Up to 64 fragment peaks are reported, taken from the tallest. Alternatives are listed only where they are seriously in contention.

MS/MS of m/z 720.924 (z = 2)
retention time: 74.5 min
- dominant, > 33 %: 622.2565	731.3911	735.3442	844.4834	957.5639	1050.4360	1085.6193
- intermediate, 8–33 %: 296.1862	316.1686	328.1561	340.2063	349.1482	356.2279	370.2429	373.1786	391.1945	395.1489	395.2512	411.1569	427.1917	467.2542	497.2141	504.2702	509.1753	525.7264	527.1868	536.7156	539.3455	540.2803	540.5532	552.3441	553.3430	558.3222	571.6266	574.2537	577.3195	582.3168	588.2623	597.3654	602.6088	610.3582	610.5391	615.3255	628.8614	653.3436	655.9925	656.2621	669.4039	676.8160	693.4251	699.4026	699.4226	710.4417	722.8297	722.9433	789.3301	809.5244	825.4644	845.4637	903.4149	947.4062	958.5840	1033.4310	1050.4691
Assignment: ALK[Carbamyl]QILNLLTDR 90%
Molecular formula: C63H113N19O19 | Intensity explained: 34% | Bonds covered: 7 of 11 | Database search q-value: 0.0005 | Residues whose order the peaks leave open: A1-L2, N7-L8, T10-R12
Fragment ions:
356.2279,b3+
373.1786,y3-H2O+
391.1945,y3+
467.2542,b4-NH3+
504.2702,y4+
597.3654,b5+
628.8614,y10++
693.4251,b6-NH3+
710.4417,b6+
731.3911,y6+
844.4834,y7+
957.5639,y8+
1085.6193,y9+

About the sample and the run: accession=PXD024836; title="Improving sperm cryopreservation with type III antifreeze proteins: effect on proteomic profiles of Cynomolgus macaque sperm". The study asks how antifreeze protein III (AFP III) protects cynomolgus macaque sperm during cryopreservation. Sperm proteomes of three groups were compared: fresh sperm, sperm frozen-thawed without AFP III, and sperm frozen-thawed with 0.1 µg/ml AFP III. Conditions of this sample: organism: Macaca fascicularis; material: sperm. The peptides result from digestion with trypsin. Data were collected on timsTOF Pro.